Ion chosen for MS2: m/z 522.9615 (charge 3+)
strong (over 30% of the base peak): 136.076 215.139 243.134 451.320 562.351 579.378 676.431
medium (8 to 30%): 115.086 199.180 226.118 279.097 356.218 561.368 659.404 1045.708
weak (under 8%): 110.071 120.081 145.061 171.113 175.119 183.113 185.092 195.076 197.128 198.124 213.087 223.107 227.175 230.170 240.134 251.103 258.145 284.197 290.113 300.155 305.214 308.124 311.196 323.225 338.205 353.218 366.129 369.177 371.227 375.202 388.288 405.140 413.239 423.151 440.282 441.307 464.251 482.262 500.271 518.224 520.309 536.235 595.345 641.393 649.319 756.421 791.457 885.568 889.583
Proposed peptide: IELLGSYDPQK[TMTpro], probability 0.99
Precursor error: +0.1 ppm | Intensity explained: 84% | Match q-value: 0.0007 | Residues whose order the peaks leave open: I1-E2, L4-Y7
Assignments:
136.076	Imm-Y
145.061	int GS
171.113	int LG
185.092	int DP-CO
198.124	int PQ-CO
199.180	int LL-CO
213.087	int DP
215.139	a2
223.107	int SY-CO
226.118	int PQ
227.175	int LL
240.134	int LGS-H2O
243.134	b2
251.103	int SY
258.145	int LGS
279.097	int YD
284.197	int LLG
290.113	int GSY-H2O
305.214	intact tag
308.124	int GSY
338.205	b3-H2O
356.218	b3
366.129	int SYD
371.227	int LLGS
413.239	int ELLG
423.151	int GSYD
451.320	y1
561.368	y2-H2O
562.351	y2-NH3
579.378	y2
595.345	b6-H2O
659.404	y3-NH3
676.431	y3
791.457	y4

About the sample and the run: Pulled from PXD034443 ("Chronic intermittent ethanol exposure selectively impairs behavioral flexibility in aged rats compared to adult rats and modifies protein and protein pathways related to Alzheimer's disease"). The sample comes from Rattus norvegicus. Conditions of this sample: material: hippocampus; time: young adult (8 weeks old at start); tmt mix: ethanol gavage and water gavage rats; fraction: 21. Peptides were produced with trypsin as the protease. Run on Q Exactive HF.